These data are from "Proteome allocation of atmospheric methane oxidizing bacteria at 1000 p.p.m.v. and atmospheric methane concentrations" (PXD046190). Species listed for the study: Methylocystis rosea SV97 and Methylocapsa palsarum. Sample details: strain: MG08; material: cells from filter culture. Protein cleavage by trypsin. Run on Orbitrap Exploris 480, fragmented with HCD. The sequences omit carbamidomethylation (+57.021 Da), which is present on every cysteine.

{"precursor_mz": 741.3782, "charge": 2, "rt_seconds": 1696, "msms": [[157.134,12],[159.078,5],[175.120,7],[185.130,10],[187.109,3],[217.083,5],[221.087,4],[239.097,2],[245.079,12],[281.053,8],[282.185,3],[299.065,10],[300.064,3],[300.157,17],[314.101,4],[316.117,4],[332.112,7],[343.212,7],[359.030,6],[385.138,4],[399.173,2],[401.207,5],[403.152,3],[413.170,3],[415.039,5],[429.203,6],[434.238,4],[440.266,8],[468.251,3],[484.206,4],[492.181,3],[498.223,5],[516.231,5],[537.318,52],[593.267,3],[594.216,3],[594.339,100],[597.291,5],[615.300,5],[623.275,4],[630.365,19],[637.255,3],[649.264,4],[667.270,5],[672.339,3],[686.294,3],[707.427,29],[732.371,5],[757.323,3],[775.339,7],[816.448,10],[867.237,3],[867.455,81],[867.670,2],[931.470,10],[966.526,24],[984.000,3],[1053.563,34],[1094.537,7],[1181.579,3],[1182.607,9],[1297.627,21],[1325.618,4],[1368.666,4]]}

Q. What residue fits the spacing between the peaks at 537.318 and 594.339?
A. A gap of 57.021 fits glycine (G), residue mass 57.021.

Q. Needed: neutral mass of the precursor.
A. By the relation M = (m/z − 1.00728) × 2, M is 1480.742 Da.

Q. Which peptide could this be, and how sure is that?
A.
1. LADESVCLGPPPAR 99%

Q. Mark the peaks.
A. 157.134 a2 | 175.120 y1 | 185.130 b2 | 187.109 internal SV | 217.083 internal ES | 245.079 internal DE | 300.157 b3 | 314.101 internal DES-18 | 316.117 internal ADE | 332.112 internal DES | 343.212 y3 | 401.207 a4 | 403.152 internal ADES | 429.203 b4 | 434.238 y8(2+) | 440.266 y4 | 498.223 b5-18 | 516.231 b5 | 537.318 y5 | 594.339 y6 | 597.291 b6-18 | 615.300 b6 | 707.427 y7 | 732.371 precursor-18(2+) | 757.323 b7-18 | 775.339 b7 | 867.455 y8 | 966.526 y9 | 1053.563 y10 | 1182.607 y11 | 1297.627 y12 | 1368.666 y13

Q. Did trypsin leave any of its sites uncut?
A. There are none.

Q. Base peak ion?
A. The peak at m/z 594.339 is y6: the last 6 residues (GPPPAR), charge 1+.

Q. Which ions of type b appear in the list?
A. b2, b3, b4, b5, b6 and b7.